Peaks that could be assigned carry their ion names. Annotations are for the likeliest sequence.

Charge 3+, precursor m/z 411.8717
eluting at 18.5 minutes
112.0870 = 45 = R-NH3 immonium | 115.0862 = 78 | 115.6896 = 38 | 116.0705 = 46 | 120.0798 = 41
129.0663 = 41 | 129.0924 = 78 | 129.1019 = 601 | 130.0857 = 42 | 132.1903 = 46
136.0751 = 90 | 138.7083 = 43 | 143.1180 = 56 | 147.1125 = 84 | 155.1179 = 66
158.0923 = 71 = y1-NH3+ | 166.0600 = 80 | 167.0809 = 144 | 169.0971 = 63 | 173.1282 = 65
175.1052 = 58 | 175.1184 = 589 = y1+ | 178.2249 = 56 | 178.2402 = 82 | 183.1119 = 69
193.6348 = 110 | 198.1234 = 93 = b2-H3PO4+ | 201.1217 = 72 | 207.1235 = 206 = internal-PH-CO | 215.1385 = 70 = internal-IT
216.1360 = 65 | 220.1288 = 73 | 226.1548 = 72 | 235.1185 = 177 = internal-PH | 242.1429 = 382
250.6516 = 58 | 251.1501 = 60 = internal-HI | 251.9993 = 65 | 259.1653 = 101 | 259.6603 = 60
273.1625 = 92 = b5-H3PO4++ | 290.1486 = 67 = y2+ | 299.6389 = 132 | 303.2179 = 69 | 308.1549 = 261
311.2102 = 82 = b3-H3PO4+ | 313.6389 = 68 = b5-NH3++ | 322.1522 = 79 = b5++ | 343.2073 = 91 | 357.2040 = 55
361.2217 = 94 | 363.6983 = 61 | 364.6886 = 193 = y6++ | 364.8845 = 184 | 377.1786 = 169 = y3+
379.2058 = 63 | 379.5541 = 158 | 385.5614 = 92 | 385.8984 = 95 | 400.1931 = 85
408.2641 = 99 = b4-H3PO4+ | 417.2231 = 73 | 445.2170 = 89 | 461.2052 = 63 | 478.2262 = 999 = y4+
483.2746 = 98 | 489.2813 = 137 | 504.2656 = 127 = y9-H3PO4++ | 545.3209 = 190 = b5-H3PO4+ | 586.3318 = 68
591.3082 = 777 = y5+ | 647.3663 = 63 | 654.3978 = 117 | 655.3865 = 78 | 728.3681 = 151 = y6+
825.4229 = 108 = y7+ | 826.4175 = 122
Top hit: KS(ph)IPHITSDR [99%]
Calculated monoisotopic mass: 1232.5915 Da | Precursor mass error: +1.5 ppm | Explained intensity: 46% | Bonds covered: 7 of 9 | Source protein: Dihydropyrimidinase-related protein 1 (Crmp1, P97427) | Position in protein: 7-16 | Species: Mus musculus | Precursor neutral mass: 1232.593 Da | Order not shown by the fragments: K1-I3

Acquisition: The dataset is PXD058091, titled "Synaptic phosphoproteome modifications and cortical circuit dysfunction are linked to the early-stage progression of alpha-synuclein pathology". Organism of origin: Mus musculus. Recorded for this sample: strain: C57; material: sensorimotor cortex homogenate; treatment: alpha-synuclein preformed fibrils; time: 3 months post-injection; extract: phosphopeptide enrichment (PolyMAC). Protein digestion was performed with trypsin. Instrument and fragmentation method: Orbitrap Fusion Lumos, HCD.